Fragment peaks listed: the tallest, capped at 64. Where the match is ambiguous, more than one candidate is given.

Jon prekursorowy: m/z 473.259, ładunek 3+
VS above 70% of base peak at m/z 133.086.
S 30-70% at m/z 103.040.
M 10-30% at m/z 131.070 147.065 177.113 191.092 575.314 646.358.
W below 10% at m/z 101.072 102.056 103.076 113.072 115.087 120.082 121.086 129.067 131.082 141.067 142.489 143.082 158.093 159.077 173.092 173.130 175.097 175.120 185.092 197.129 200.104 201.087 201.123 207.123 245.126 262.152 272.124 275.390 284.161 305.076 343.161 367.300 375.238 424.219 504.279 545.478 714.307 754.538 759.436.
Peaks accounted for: 175.12 y1, 262.15 y2, 375.24 y3, 504.28 y4, 575.31 y5, 646.36 y6, 759.44 y7, 159.08 b2, 158.09 y1-NH3, 245.13 y2-NH3, 141.07 b2-H2O, 343.16 b4-H2O, 131.08 a2, 272.12 int AAE, 101.07 imm. Q, 102.06 imm. E
Ranked matches:
1) ASTTVAQLAAELSR (confidence 99%)
Modifications: none | Formula: C59H104N18O22 | Precursor neutral mass: 1416.755 Da | Residues whose order the peaks leave open: A1-S2, T3-Q7

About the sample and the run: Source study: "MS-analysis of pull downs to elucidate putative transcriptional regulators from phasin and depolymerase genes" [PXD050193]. The biological material was derived from Cupriavidus necator H16. Experimental condition: strain: Re2058/pCB113 (derived from H16); material: promoter pull-down eluate from crude protein extract; medium: mineral salts medium with canola oil and urea; treatment: promoter DNA pull-down. Proteins were subjected to digestion with trypsin. The spectra were recorded on Q Exactive HF. Fragments with a clear isotope pattern were recalculated as singly charged ions.